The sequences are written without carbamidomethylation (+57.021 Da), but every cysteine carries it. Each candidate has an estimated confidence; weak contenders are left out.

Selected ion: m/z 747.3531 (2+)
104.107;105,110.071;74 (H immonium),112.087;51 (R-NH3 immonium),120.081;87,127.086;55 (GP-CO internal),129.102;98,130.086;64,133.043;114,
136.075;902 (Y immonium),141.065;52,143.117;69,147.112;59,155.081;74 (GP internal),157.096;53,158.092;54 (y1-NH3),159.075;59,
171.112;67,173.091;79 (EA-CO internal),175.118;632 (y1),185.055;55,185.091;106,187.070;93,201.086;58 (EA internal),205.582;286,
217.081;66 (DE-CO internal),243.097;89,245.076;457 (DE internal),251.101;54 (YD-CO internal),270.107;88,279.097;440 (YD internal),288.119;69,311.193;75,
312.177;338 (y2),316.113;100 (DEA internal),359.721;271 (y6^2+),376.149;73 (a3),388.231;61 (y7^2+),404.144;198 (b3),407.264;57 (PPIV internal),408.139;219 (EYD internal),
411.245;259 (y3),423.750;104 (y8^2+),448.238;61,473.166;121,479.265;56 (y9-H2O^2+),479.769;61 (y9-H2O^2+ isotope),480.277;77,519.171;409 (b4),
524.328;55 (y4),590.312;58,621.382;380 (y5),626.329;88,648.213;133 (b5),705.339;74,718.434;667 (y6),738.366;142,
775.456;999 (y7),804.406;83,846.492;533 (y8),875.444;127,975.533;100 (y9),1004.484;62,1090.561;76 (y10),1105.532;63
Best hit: [Gln->pyro-Glu]-QEYDEAGPPIVHR (99%)
PTMs: cyclisation to pyroglutamate on the N-terminus
Precursor error: -2.0 ppm
Taxon: Mus musculus
Order not shown by the fragments: Q1-Y3

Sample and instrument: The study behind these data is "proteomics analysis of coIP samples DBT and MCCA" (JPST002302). Taxon: Mus musculus. Protease: trypsin. Instrument: Q Exactive (fragmentation by HCD).